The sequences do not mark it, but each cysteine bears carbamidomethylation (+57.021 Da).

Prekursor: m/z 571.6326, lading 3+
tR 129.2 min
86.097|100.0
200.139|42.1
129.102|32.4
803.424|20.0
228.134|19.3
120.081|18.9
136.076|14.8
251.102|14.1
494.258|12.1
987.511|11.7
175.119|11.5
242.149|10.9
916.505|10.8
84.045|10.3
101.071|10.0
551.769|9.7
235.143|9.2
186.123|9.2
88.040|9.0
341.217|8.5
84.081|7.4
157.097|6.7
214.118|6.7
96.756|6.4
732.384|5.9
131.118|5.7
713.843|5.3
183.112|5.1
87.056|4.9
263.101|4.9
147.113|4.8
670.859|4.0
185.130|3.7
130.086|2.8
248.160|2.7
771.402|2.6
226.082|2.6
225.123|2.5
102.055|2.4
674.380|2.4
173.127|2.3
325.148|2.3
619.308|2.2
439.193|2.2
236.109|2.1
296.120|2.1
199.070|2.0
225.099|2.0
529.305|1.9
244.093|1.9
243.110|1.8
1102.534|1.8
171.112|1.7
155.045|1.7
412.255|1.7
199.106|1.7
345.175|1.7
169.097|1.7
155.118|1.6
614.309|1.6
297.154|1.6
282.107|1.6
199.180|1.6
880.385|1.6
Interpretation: GVIQNVDPTDEEIKR
Match confidence: 0.90
Mods: none
Monoisotopic mass: 1711.8741 Da
Mass error: +1.1 ppm
Intensity explained: 62%
Neutral mass: 1711.876 Da
Assigned peaks: 86.097 Imm-L/I; 200.139 y3-NH3²⁺; 129.102 a2; 494.258 y8²⁺; 987.511 y8; 175.119 y1; 242.149 int(IQ); 84.045 Imm-E-H2O; 101.071 Imm-Q; 551.769 y9²⁺; 186.123 int(NV-CO); 88.040 Imm-D; 341.217 int(VIQ); 84.081 Imm-K-NH3; 157.097 b2; 214.118 int(NV); 713.843 y12-NH3²⁺; 87.056 Imm-N; 771.402 y6-H2O; 102.055 Imm-E; 674.380 y5; 243.110 int(QN); 1102.534 y9; 171.112 int(PT-CO); 199.106 int(PT)

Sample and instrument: Source species: Trichoplax sp. H2. Experimental condition: material: whole animals. The enzyme used for digestion was trypsin. Spectra were acquired by HCD fragmentation; the instrument was Q Exactive.